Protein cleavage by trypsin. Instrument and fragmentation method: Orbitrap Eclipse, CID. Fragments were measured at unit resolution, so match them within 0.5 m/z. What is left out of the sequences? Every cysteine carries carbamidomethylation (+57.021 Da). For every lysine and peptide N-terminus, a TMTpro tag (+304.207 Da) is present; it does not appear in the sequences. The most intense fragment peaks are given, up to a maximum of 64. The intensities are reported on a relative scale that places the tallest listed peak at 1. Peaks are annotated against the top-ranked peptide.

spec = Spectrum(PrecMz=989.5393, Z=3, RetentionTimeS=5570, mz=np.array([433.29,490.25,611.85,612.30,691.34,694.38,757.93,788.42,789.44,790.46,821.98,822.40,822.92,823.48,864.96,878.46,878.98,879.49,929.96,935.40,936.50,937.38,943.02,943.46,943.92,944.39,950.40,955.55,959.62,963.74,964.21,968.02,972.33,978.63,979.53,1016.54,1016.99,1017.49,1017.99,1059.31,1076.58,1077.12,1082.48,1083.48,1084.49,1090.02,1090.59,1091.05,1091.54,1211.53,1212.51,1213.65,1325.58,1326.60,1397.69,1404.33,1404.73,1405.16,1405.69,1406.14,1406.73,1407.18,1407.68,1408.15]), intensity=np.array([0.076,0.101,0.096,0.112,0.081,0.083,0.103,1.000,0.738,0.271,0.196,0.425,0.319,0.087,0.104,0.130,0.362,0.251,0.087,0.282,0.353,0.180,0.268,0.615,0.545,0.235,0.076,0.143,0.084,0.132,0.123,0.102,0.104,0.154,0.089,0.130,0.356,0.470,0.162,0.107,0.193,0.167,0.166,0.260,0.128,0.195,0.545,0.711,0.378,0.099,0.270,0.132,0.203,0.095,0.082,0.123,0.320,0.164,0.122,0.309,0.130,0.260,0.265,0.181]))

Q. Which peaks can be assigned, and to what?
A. 691.34 = y5, 788.42 = y6, 935.40 = y7, 1082.48 = y8, 1211.53 = y9, 433.29 = b1, 978.63 = b3, 611.85 = b5++, 822.40 = b8++, 878.98 = b9++, 943.46 = b10++, 1016.99 = b11++, 1090.59 = b12++, 950.40 = a3, 979.53 = b3 isotope

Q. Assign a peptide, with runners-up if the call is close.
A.
1) QKLPFYQEIEFFPPQQYR - 99%